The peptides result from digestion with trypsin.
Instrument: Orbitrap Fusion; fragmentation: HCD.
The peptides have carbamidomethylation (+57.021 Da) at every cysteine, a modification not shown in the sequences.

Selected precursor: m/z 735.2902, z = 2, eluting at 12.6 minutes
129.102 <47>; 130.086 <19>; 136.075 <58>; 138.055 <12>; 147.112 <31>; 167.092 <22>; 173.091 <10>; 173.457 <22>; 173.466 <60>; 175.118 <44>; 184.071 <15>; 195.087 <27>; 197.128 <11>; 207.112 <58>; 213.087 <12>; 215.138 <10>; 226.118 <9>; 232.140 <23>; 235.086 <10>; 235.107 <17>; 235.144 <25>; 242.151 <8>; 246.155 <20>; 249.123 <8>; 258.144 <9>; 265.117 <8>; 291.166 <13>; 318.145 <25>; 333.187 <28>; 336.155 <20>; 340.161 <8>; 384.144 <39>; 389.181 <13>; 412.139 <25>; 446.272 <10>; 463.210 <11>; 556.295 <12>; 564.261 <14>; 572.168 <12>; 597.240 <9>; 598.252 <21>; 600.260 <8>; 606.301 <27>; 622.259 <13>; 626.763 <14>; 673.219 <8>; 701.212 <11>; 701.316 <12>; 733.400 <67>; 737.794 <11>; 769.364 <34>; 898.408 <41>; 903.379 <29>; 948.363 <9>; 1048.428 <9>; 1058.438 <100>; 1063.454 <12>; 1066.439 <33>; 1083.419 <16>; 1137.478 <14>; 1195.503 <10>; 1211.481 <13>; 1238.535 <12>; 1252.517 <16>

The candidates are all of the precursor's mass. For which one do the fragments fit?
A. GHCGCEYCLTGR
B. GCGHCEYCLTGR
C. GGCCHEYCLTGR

B, that is, GCGHCEYCLTGR.

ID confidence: 99%
Ions assigned: [(136.075, "Imm-Y"), (175.118, "y1"), (232.140, "y2"), (333.187, "y3"), (384.144, "a4"), (412.139, "b4"), (446.272, "y4"), (572.168, "b5"), (598.252, "y9²⁺"), (606.301, "y5"), (626.763, "y10²⁺"), (673.219, "a6"), (701.212, "b6"), (769.364, "y6"), (898.408, "y7"), (1058.438, "y8"), (1195.503, "y9"), (1252.517, "y10")]